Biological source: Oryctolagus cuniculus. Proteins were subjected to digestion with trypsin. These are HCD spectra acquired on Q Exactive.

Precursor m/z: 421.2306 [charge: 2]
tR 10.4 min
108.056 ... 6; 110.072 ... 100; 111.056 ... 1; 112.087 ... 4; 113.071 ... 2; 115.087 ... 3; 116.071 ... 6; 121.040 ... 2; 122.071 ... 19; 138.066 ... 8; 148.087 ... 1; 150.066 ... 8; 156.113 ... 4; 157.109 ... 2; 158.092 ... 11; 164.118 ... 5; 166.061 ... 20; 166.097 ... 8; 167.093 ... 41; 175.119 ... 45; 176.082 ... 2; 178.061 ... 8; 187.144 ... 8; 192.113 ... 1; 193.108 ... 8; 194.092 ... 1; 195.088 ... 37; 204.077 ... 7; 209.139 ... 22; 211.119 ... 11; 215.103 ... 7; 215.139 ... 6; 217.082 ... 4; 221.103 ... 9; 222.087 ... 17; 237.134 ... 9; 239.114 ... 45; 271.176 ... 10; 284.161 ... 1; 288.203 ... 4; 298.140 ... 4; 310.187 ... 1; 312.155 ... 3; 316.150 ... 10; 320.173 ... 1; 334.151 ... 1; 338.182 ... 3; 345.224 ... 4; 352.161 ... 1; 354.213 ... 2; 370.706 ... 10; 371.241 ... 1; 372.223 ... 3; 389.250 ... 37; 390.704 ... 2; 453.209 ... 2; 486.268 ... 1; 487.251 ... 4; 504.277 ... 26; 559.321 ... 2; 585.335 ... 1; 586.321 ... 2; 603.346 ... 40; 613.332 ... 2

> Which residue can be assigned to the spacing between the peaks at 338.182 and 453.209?
The residue matching the gap of 115.027 is aspartate (D), residue mass 115.027.

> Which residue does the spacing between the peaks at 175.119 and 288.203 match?
The spacing of 113.084 matches leucine or isoleucine (L/I), whose residue mass is 113.084.

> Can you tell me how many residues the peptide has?
The peptide is 7 residues long.

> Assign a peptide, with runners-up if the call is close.
THVDTLR (very high)

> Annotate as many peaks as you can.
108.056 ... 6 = unknown; 110.072 ... 100 = imm(H); 111.056 ... 1 = unknown; 112.087 ... 4 = imm(R-NH3); 113.071 ... 2 = unknown; 115.087 ... 3 = unknown; 116.071 ... 6 = unknown; 121.040 ... 2 = unknown; 122.071 ... 19 = unknown; 138.066 ... 8 = unknown; 148.087 ... 1 = unknown; 150.066 ... 8 = unknown; 156.113 ... 4 = unknown; 157.109 ... 2 = y1-H2O+; 158.092 ... 11 = y1-NH3+; 164.118 ... 5 = unknown; 166.061 ... 20 = unknown; 166.097 ... 8 = unknown; 167.093 ... 41 = unknown; 175.119 ... 45 = y1+; 176.082 ... 2 = unknown; 178.061 ... 8 = unknown; 187.144 ... 8 = int TL-CO; 192.113 ... 1 = unknown; 193.108 ... 8 = unknown; 194.092 ... 1 = unknown; 195.088 ... 37 = unknown; 204.077 ... 7 = unknown; 209.139 ... 22 = int HV-CO; 211.119 ... 11 = a2+; 215.103 ... 7 = int VD; 215.139 ... 6 = int TL; 217.082 ... 4 = int DT; 221.103 ... 9 = b2-H2O+; 222.087 ... 17 = unknown; 237.134 ... 9 = int HV; 239.114 ... 45 = b2+; 271.176 ... 10 = y2-NH3+; 284.161 ... 1 = unknown; 288.203 ... 4 = y2+; 298.140 ... 4 = int VDT-H2O; 310.187 ... 1 = a3+; 312.155 ... 3 = unknown; 316.150 ... 10 = int VDT; 320.173 ... 1 = b3-H2O+; 334.151 ... 1 = unknown; 338.182 ... 3 = b3+; 345.224 ... 4 = unknown; 352.161 ... 1 = int HVD; 354.213 ... 2 = unknown; 370.706 ... 10 = y6++; 371.241 ... 1 = y3-H2O+; 372.223 ... 3 = y3-NH3+; 389.250 ... 37 = y3+; 390.704 ... 2 = unknown; 453.209 ... 2 = b4+; 486.268 ... 1 = y4-H2O+; 487.251 ... 4 = y4-NH3+; 504.277 ... 26 = y4+; 559.321 ... 2 = unknown; 585.335 ... 1 = y5-H2O+; 586.321 ... 2 = y5-NH3+; 603.346 ... 40 = y5+; 613.332 ... 2 = unknown

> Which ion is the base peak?
The ion at m/z 110.072 is imm(H), corresponding to the immonium ion of histidine.

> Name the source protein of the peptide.
Apolipoprotein A-I (APOA1, P09809), residues 177 to 183; it is shared, with other genes numbering 2.

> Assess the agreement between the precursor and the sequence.
A theoretical m/z of 421.2300 puts the error at +1.5 ppm.